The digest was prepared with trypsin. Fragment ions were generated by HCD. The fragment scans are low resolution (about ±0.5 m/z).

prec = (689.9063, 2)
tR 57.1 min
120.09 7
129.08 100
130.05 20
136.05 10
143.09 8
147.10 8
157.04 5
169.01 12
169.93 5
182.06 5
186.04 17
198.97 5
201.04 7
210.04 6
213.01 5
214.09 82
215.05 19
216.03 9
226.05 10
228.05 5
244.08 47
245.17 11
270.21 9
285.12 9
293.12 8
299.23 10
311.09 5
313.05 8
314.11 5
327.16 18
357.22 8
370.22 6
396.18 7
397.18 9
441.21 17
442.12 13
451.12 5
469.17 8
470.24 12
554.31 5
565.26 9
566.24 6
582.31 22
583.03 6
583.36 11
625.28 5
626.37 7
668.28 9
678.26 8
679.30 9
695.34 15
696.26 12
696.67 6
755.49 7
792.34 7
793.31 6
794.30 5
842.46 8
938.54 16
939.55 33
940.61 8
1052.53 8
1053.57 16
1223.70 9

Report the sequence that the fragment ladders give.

The neutral mass calculated from the precursor m/z 689.9063 and charge 2+ is 1377.798 Da.

Reading from the C-terminal end, the y series starts at water plus a proton (19.018):
y1 147.10: +128.08 = K/Q
y2 244.08: +96.98 = P
y3 357.22: +113.14 = L/I
y4 470.24: +113.02 = L/I
y 626.37: +156.13 = possibly R, or G + V (order not shown)
y 938.54: +312.17 = a mass that would fit R + R
y 1052.53: +113.99 = N
Gap between the last y ion and the whole peptide (MH+): 326.28 = a mass that would fit Y + Y

b ions, from the N-terminus, starting at a proton (1.007):
b1 157.04: +156.03 = V with the terminal +57.02
b2 214.09: +57.05 = G
b3 327.16: +113.07 = L/I
b4 441.21: +114.05 = N
b6 625.28: +184.07 = possibly A + L/I, or P + S (order not shown)

Between the cleavages of b 625.28 and y 626.37, by the precursor mass: 128.16 = K/Q

From these steps alone: (cam)-VGLN(184.07 Da)(K/Q)(156.13 Da)LLP(K/Q). L = Leu or Ile.

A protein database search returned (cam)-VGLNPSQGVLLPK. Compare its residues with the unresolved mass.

184.07 = PS (calculated 184.085)
156.13 = GV (calculated 156.090)
The peptide's calculated mass is 1377.798 Da.

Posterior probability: 90%
Ion assignments: a1 = 129.08, y1 = 147.10, b1 = 157.04, a2 = 186.04, b2 = 214.09, y2-H2O = 226.05, y2 = 244.08, a3 = 299.23, b3 = 327.16, y3 = 357.22, b4 = 441.21, y4 = 470.24, b6 = 625.28, y6 = 626.37, b8-H2O = 792.34, y9 = 938.54, y10 = 1052.53